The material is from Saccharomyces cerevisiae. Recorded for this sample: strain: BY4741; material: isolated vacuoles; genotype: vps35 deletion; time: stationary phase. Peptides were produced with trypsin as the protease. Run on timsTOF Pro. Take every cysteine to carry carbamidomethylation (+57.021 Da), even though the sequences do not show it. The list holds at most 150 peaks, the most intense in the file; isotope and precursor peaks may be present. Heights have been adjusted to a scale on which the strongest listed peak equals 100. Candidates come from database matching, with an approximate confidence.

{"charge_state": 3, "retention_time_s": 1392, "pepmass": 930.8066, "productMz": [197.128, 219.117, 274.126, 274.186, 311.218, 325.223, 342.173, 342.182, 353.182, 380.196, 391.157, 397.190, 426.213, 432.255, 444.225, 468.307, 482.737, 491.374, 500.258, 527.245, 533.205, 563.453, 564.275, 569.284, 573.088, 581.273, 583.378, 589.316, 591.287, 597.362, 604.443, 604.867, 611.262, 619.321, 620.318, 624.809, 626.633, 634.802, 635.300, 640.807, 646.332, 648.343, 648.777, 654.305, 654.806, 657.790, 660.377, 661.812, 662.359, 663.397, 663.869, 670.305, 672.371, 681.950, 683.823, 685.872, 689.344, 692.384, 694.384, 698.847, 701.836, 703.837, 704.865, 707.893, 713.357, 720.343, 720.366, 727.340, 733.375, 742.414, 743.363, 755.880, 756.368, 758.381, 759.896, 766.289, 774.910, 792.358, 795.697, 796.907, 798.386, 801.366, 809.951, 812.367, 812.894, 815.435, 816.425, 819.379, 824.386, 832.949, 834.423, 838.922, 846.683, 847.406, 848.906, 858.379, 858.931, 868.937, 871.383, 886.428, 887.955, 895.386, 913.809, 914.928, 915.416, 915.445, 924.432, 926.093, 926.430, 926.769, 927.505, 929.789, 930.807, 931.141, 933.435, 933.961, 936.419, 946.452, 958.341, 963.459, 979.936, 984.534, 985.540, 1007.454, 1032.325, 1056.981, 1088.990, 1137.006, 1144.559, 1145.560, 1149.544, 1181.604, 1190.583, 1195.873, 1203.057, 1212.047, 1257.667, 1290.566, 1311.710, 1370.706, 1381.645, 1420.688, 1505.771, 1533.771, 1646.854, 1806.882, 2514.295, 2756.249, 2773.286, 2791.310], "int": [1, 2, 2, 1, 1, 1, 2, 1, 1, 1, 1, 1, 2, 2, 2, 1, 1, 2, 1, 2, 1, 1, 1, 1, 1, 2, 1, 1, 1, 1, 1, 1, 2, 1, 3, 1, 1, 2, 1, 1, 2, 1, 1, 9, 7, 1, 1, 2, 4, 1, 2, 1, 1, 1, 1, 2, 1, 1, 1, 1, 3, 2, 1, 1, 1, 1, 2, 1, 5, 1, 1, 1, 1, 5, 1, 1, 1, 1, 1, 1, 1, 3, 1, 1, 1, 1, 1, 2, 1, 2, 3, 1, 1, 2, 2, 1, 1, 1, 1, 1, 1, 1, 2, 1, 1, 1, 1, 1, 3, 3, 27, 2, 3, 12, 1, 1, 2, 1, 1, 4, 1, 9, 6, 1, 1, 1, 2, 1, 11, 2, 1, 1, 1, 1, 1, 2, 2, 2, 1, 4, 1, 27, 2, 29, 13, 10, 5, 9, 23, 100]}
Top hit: EHLPAATMDNVQILICGPPAMVASVR (almost certain, 99%)
Mods: only the fixed ones | Error: -1.7 ppm | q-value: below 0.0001 | Species: Saccharomyces cerevisiae | Order taken from the database: E1-L3, P4-A6, D9-Q12, P18-A20, M21-V22, A23-S24, V25-R26
Fragment annotation:
274.186: y2
432.255: y4
662.359: y6
927.505: y9
984.534: y10
1144.559: y11
1370.706: y13
685.872: y13²⁺
742.414: y14²⁺
380.196: b3
619.321: b6
720.366: b7
426.213: b8²⁺
654.305: b12²⁺
1420.688: b13
1533.771: b14
1646.854: b15
1806.882: b16
564.275: y11-NH3²⁺
620.318: y12-H2O²⁺
581.273: b11-H2O²⁺
1290.566: b12-NH3
701.836: b13-H2O²⁺
758.381: b14-H2O²⁺
1505.771: a14
930.807: precursor³⁺
397.190: internal PPAM
444.225: internal LICG
654.806: b12²⁺ M+1
985.540: y10 M+1
1145.560: y11 M+1